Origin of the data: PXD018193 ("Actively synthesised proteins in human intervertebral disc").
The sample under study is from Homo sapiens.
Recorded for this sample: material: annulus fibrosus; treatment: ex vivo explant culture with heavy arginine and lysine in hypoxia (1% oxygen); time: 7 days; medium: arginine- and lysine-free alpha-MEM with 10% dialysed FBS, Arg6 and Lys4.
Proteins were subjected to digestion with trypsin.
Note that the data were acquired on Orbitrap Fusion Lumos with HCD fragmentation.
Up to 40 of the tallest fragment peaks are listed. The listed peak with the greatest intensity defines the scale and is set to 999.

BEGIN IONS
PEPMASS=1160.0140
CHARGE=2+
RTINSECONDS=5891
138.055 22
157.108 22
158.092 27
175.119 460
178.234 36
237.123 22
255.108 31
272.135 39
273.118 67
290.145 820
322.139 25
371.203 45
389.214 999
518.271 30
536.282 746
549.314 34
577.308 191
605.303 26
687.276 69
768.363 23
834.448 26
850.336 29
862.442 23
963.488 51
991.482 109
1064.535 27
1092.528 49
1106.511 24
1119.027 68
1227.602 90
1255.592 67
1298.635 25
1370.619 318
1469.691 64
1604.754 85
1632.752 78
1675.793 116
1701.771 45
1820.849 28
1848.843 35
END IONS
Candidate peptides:
- TYGVRPSTETYDVYC[+47.9847]FVDR - 90%
Modifications: trioxidation on C15
Calculated mass: 2318.0161 Da
Matched intensity: 91%
Source protein: Aggrecan core protein (ACAN, P16112)
Protein's organism: Homo sapiens
Observed mass: 2318.013 Da
Peak annotations:
y1-H2O: 157.108
y1-NH3: 158.092
y1: 175.119
a2: 237.123
y2-H2O: 272.135
y2-NH3: 273.118
y2: 290.145
b3: 322.139
y3-H2O: 371.203
y3: 389.214
y4-H2O: 518.271
y4: 536.282
a5: 549.314
b5: 577.308
y5: 687.276
a8: 834.448
y6: 850.336
b8: 862.442
a9: 963.488
b9: 991.482
a10: 1064.535
b10: 1092.528
a11: 1227.602
b11: 1255.592
b12: 1370.619
b13: 1469.691
a14: 1604.754
b14: 1632.752